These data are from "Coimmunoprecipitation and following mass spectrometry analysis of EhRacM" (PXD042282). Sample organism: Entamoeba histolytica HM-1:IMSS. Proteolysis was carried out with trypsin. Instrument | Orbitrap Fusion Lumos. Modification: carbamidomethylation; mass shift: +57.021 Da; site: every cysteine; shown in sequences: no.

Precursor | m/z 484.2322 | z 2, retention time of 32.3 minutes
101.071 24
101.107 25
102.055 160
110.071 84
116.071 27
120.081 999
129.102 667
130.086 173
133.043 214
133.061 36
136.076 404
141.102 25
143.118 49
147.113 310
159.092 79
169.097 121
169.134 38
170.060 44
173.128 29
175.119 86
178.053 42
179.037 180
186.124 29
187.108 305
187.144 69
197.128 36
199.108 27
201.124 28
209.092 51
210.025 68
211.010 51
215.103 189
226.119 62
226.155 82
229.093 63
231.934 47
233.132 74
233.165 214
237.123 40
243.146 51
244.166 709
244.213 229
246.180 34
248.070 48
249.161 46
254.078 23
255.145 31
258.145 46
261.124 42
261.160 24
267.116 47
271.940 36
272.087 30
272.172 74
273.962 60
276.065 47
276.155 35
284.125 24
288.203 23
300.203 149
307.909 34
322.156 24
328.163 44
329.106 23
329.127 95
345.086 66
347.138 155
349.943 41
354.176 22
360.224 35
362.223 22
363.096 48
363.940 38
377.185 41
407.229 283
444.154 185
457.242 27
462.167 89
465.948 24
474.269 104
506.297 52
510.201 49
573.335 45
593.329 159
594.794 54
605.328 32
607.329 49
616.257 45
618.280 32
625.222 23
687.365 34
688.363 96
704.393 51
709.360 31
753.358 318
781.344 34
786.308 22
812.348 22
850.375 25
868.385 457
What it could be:
1. VDCSVYPK (confidence 99%)
Mods: only the fixed ones | Theoretical neutral mass: 966.4481 Da | Precursor error: +1.8 ppm | Explained intensity: 50% | Bonds covered: 7 of 7 | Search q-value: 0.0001 | Taxon: Entamoeba histolytica | Measured neutral mass: 966.450 Da
Ion assignments:
m/z 147.11: y1
m/z 244.17: y2
m/z 407.23: y3
m/z 506.30: y4
m/z 593.33: y5
m/z 753.36: y6
m/z 377.19: y6(2+)
m/z 868.39: y7
m/z 215.10: b2
m/z 462.17: b4
m/z 129.10: y1-H2O
m/z 130.09: y1-NH3
m/z 226.16: y2-H2O
m/z 850.38: y7-H2O
m/z 444.15: b4-H2O
m/z 187.11: a2
m/z 347.14: a3
m/z 345.09: int. DCS-H2O
m/z 363.10: int. DCS
m/z 510.20: int. CSVY
m/z 101.11: imm(K)
m/z 133.04: imm(C(cam))
m/z 136.08: imm(Y)
Apparently also in the isolation window: FIKNEEDVNNVK (3+, m/z 483.59): y2 246.18, b2 261.16, y3 360.22, y4 474.27, y5 573.34, y6 688.36